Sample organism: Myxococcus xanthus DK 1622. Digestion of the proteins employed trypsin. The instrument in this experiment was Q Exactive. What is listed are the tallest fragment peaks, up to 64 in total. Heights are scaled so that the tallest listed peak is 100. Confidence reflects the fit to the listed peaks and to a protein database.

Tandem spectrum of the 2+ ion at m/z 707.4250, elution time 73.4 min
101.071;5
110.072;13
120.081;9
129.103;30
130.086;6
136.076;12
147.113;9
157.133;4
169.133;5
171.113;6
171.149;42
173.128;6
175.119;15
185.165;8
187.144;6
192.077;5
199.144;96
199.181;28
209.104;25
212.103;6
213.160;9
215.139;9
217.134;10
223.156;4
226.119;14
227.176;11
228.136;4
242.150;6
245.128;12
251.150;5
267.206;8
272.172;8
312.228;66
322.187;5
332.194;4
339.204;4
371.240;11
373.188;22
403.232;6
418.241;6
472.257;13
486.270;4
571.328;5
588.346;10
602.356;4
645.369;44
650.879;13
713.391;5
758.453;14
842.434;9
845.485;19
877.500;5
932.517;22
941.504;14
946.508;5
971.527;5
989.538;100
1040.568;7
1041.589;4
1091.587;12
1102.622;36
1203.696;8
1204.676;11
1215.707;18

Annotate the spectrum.
175.119  y(1) +R
418.241  y(4) +TAA
588.346  y(6) +GL
645.369  y(7) +G
758.453  y(8) +L
845.485  y(9) +S
932.517  y(10) +S
989.538  y(11) +G
1102.622  y(12) +I
1215.707  y(13) +L
199.144  b(2) +VV
312.228  b(3) +L
971.527  y(11)-H2O
486.270  y(11)-H2O(2+)
171.149  a(2)
171.113  internal IG
185.165  internal VL-CO
187.144  internal LT-CO
199.181  internal LI-CO
213.160  internal VL
215.139  internal LT
227.176  internal LI
228.136  internal LGG

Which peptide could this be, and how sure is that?
VVLIGSSLGGLTAAR - confident

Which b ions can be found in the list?
b2 and b3.